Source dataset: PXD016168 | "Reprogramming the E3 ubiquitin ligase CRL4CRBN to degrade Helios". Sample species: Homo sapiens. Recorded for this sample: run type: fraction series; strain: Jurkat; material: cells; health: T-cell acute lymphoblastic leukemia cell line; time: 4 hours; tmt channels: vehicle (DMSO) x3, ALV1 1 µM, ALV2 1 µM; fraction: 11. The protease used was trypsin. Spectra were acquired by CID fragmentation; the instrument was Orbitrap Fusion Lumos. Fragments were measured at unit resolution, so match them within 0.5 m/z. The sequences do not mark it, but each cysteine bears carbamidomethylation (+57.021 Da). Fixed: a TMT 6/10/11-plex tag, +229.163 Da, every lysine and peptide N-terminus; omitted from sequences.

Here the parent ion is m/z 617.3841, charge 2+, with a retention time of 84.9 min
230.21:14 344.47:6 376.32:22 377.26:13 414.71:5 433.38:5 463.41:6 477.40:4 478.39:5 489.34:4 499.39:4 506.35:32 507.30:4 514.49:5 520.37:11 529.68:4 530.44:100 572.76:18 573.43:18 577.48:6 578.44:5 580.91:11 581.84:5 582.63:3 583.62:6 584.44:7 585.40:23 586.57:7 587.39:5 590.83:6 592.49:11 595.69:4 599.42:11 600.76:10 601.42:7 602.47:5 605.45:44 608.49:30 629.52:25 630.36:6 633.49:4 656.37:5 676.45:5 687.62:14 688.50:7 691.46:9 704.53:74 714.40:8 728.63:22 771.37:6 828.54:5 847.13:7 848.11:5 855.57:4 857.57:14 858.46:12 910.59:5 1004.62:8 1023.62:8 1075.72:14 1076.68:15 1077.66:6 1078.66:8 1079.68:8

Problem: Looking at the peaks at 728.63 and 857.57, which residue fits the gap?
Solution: They sit 128.94 apart, and that matches glutamate (E) (residue mass 129.04).

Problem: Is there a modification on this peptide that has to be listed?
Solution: No modifications to list.

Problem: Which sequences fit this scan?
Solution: FEVVPGK
Match confidence: very high, 99%
Close rivals: none

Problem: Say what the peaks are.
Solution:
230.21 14 ?
344.47 6 ?
376.32 22 y1
377.26 13 ?
414.71 5 ?
433.38 5 y2
463.41 6 ?
477.40 4 ?
478.39 5 a2
489.34 4 ?
499.39 4 ?
506.35 32 b2
507.30 4 b2 iso1
514.49 5 ?
520.37 11 ?
529.68 4 ?
530.44 100 y3
572.76 18 ?
573.43 18 ?
577.48 6 a3
578.44 5 ?
580.91 11 ?
581.84 5 ?
582.63 3 ?
583.62 6 ?
584.44 7 ?
585.40 23 ?
586.57 7 ?
587.39 5 ?
590.83 6 ?
592.49 11 ?
595.69 4 ?
599.42 11 ?
600.76 10 ?
601.42 7 ?
602.47 5 ?
605.45 44 b3
608.49 30 prec-H2O++
629.52 25 y4
630.36 6 y4 iso1
633.49 4 ?
656.37 5 ?
676.45 5 a4
687.62 14 ?
688.50 7 ?
691.46 9 ?
704.53 74 b4
714.40 8 ?
728.63 22 y5
771.37 6 ?
828.54 5 ?
847.13 7 ?
848.11 5 ?
855.57 4 ?
857.57 14 y6
858.46 12 ?
910.59 5 ?
1004.62 8 ?
1023.62 8 ?
1075.72 14 ?
1076.68 15 ?
1077.66 6 ?
1078.66 8 ?
1079.68 8 ?